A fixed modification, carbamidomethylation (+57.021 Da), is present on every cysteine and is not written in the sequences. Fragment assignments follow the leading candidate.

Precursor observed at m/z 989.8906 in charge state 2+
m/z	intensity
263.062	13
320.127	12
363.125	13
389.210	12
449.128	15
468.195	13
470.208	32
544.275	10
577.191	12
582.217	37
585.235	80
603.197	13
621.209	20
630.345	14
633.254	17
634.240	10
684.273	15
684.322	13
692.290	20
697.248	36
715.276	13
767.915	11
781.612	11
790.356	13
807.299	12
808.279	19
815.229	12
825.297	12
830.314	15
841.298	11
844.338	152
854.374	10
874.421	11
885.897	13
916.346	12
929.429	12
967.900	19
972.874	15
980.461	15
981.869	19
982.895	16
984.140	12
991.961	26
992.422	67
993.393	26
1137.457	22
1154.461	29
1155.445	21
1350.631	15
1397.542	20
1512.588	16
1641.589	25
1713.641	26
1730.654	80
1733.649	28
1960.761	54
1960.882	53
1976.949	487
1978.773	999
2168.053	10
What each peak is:
  470.208 y3
  585.235 y4
  844.338 y6
  1154.461 y8
  1397.542 y10
  1512.588 y11
  830.314 y12^2
  1730.654 y13
  916.346 y14^2
  582.217 b5
  697.248 b6
  825.297 b7
  1137.457 y8-17
  633.254 y9-17^2
  1641.589 y12-18
  1713.641 y13-17
  807.299 b7-18
  808.279 b7-17
  1978.773 parent
  320.127 TAM(+15.99) internal
Ranked matches:
* FTAM(+15.99)DDQYFCVDCYK (confidence 99%)
Mods: oxidation on M4; Monoisotopic mass: 1977.7583 Da; Error: +4.2 ppm; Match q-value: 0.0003; Taxon: Mus musculus; Neutral mass: 1977.767 Da; Order not fixed by the main ion series: Y8-F9, C10-V11, C13-K15

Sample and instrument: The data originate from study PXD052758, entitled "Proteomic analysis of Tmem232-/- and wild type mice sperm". Sample source (organism): Mus musculus. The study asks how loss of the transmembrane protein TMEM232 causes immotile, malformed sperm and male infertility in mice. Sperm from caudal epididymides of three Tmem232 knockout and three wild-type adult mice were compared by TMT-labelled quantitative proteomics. The sample: material: sperm from caudal epididymis; time: 8 weeks old; multiplexed genotypes: Tmem232 knockout and wild type. Proteolysis: trypsin. Source instrument: timsTOF Pro. Note that fragments of known charge are reported as if singly charged.